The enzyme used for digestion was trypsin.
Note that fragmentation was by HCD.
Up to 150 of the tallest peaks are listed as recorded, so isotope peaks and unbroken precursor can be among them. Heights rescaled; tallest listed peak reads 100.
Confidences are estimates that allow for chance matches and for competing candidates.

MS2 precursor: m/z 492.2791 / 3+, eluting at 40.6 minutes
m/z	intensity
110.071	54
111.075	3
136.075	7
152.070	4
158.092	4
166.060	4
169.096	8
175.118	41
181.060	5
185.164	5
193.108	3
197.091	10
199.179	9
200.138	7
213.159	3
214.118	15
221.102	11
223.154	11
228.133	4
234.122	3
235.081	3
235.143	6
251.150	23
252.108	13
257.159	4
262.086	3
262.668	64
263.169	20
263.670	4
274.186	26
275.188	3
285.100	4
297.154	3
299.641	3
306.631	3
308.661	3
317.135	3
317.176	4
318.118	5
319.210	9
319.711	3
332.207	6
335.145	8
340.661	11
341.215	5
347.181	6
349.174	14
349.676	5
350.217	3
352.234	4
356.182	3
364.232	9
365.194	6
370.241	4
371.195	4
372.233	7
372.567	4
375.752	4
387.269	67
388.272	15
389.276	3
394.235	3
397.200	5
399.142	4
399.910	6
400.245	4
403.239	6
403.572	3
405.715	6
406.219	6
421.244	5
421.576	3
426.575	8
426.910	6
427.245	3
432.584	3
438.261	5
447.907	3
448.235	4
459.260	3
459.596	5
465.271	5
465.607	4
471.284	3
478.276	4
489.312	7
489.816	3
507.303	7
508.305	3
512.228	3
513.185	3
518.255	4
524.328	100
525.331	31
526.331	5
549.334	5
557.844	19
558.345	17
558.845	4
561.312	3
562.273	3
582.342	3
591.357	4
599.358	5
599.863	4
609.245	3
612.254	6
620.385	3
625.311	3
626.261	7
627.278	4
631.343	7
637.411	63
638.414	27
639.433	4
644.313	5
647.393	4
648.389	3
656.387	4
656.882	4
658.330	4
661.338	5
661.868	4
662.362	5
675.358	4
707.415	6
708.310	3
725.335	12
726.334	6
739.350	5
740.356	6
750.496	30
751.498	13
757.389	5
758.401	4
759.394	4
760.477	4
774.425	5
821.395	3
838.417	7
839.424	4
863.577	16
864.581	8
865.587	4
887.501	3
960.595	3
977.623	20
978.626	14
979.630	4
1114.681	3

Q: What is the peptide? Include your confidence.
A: VNM[Oxidation]HNLLIHLVR (confidence 99%)

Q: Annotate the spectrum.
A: 110.071 Imm-H, 111.075 Imm-H iso1, 158.092 y1-NH3, 175.118 y1, 185.164 LV-CO internal, 197.091 b2-NH3, 200.138 NL-CO internal, 213.159 LV internal, 214.118 b2, 223.154 IH-CO internal, 228.133 NL internal, 251.150 IH internal, 252.108 HN internal, 257.159 y2-NH3, 262.086 NM[Oxidation] internal, 262.668 y4 2+, 263.169 y4 2+ iso1, 263.670 y4 2+ iso2, 274.186 y2, 275.188 y2 iso1, 285.100 M[Oxidation]H internal, 297.154 b3-CH4SO, 306.631 b5 2+, 319.210 y5 2+, 319.711 y5 2+ iso1, 341.215 NLL internal, 350.217 HLV internal, 364.232 LIH internal, 365.194 HNL internal, 370.241 y3-NH3, 372.233 y9 3+, 372.567 y9 3+ iso1, 375.752 y6 2+, 387.269 y3, 388.272 y3 iso1, 389.276 y3 iso2, 399.142 NM[Oxidation]H internal, 421.244 y10 3+, 421.576 y10 3+ iso1, 459.260 y11 3+, 459.596 y11 3+ iso1, 478.276 HNLL internal, 489.312 y8 2+, 489.816 y8 2+ iso1, 507.303 y4-NH3, 508.305 y4-NH3 iso1, 512.228 M[Oxidation]HNL internal, 513.185 NM[Oxidation]HN internal, 524.328 y4, 525.331 y4 iso1, 526.331 y4 iso2, 549.334 y9-NH3 2+, 557.844 y9 2+, 558.345 y9 2+ iso1, 558.845 y9 2+ iso2, 612.254 b5, 620.385 y5-NH3, 637.411 y5, 638.414 y5 iso1, 661.338 b6-CH4SO, 708.310 b6-NH3, 725.335 b6, 726.334 b6 iso1, 750.496 y6, 751.498 y6 iso1, 774.425 b7-CH4SO, 821.395 b7-NH3, 838.417 b7, 839.424 b7 iso1, 863.577 y7, 864.581 y7 iso1, 865.587 y7 iso2, 887.501 b8-CH4SO, 960.595 y8-NH3, 977.623 y8, 978.626 y8 iso1, 979.630 y8 iso2, 1114.681 y9